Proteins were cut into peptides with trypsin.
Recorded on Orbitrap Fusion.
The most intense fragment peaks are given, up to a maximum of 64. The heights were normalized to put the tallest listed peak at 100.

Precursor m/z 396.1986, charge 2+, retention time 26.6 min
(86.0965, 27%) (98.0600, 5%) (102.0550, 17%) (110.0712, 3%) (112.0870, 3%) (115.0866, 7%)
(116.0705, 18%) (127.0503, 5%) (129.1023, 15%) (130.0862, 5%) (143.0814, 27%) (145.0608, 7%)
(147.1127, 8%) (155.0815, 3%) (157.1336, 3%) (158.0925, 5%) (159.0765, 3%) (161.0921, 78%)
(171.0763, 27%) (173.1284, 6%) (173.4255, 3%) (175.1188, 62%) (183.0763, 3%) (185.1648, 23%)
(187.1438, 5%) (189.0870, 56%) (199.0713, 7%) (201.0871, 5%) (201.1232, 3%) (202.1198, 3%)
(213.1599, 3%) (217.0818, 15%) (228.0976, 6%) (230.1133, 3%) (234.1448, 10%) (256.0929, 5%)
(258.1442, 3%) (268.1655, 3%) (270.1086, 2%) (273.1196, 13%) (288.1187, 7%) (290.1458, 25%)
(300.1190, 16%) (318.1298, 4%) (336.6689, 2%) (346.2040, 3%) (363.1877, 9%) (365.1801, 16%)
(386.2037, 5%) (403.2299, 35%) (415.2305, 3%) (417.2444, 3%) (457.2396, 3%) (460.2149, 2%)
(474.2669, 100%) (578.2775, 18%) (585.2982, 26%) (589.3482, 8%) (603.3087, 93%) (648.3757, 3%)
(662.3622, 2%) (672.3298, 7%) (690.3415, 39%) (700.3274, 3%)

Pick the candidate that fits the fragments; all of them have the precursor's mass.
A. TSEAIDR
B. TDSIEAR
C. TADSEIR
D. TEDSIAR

A fits best. Match counts for b and y ions: 8 for A, 3 for B, 4 for C and 2 for D.

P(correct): 99%
Peak labels:
| m/z | ion |
|---|---|
| 474.2669 | y(4) |
| 603.3087 | y(5) |
| 161.0921 | a(2) |
| 175.1188 | y(1) |
| 189.0870 | b(2) |
| 690.3415 | y(6) |
| 403.2299 | y(3) |
| 86.0965 | imm(L/I) |
| 171.0763 | b(2)-18 |
| 585.2982 | y(5)-18 |
| 290.1458 | y(2) |
| 102.0550 | imm(E) |
| 300.1190 | b(3)-18 |
| 217.0818 | int(SE) |
| 273.1196 | y(2)-17 |
| 199.0713 | int(SE-18) |
| 672.3298 | y(6)-18 |
| 288.1187 | int(SEA) |
| 386.2037 | y(3)-17 |
| 201.0871 | int(EA) |
| 158.0925 | y(1)-17 |
| 318.1298 | b(3) |
| 457.2396 | y(4)-17 |
| 183.0763 | int(EA-18) |
| 112.0870 | imm(R-17) |
| 270.1086 | int(SEA-18) |
| 336.6689 | y(6)-18^2+ |